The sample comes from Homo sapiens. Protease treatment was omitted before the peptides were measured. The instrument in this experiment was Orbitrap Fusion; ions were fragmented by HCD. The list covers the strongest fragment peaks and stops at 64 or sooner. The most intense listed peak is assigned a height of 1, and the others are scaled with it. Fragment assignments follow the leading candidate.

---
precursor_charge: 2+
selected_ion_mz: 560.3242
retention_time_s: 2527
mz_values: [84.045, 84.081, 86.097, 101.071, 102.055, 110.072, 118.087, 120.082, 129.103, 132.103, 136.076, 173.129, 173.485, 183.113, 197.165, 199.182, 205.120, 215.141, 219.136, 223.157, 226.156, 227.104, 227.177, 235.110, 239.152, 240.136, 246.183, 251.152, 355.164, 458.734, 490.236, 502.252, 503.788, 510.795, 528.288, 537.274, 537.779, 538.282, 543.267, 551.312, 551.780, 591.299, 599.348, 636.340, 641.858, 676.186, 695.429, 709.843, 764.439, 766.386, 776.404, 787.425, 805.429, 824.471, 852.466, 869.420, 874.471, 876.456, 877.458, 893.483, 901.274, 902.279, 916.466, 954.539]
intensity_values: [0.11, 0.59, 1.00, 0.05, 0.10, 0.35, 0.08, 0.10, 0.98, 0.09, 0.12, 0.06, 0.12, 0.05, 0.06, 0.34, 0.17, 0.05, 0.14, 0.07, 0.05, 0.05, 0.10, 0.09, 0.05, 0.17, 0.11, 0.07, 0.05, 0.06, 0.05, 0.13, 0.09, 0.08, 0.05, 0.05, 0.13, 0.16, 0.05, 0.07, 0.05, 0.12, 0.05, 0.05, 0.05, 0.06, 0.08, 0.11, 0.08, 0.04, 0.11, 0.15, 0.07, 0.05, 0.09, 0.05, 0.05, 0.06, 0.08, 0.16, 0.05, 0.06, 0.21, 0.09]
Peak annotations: 86.097 (imm L/I); 84.081 (imm K-NH3); 199.182 (a2); 893.483 (y7); 246.183 (y2); 84.045 (imm E-H2O); 102.055 (imm E); 120.082 (imm F); 227.177 (b2); 503.788 (y8^2); 118.087 (y1); 764.439 (y6); 551.312 (p-H2O^2); 876.456 (y7-NH3); 101.071 (imm Q); 599.348 (b5); 874.471 (b7); 636.340 (y5)
Proposed sequence: LLEKDFQKV
Assignment confidence: 99%
Modifications: none; Chemical formula: C52H86N12O15; Monoisotopic mass: 1118.6336 Da; Matched intensity: 39%; Backbone bonds with an ion: 7 of 8; From protein: Serine hydroxymethyltransferase, cytosolic (SHMT1, P34896); Organism: Homo sapiens; Residues whose order the peaks leave open: F6-Q7